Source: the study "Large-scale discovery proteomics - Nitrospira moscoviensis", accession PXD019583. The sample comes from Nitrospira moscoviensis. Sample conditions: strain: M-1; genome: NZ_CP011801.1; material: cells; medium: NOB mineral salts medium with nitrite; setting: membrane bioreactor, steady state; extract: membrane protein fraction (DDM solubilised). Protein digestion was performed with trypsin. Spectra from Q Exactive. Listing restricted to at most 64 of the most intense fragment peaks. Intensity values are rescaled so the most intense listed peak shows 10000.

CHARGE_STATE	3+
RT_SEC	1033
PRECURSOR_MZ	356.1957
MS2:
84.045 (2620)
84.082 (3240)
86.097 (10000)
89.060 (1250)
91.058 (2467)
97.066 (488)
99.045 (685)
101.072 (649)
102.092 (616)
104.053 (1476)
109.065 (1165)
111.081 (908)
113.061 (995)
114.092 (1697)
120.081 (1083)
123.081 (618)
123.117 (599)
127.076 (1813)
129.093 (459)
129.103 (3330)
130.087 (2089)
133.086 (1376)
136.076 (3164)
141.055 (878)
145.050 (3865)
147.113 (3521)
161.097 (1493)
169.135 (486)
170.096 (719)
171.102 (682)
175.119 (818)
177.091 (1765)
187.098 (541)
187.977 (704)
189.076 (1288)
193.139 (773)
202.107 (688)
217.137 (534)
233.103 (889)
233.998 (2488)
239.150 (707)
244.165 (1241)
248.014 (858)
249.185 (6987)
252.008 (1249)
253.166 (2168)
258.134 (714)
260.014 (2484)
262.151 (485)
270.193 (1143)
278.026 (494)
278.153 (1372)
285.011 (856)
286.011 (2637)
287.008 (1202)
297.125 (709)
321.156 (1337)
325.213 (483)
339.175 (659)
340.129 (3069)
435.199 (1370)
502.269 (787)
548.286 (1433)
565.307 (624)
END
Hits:
- LRYDQLMK (0.99)
Modifications: none
Molecular formula: C47H79N13O13S
Monoisotopic mass: 1065.5641 Da
Share of listed intensity explained: 38%
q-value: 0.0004
Taxon: Nitrospira moscoviensis
Order taken from the database: L1-R2, Y3-D4, Q5-L6
Annotation: 147.11 y(1), 278.15 y(2), 270.19 b(2), 548.29 b(4), 129.10 y(1)-H2O, 130.09 y(1)-NH3, 502.27 y(4)-NH3, 253.17 b(2)-NH3, 435.20 internal RYD, 84.05 immonium Q-NH3, 84.08 immonium K-NH3, 86.10 immonium L/I, 101.07 immonium Q, 104.05 immonium M, 136.08 immonium Y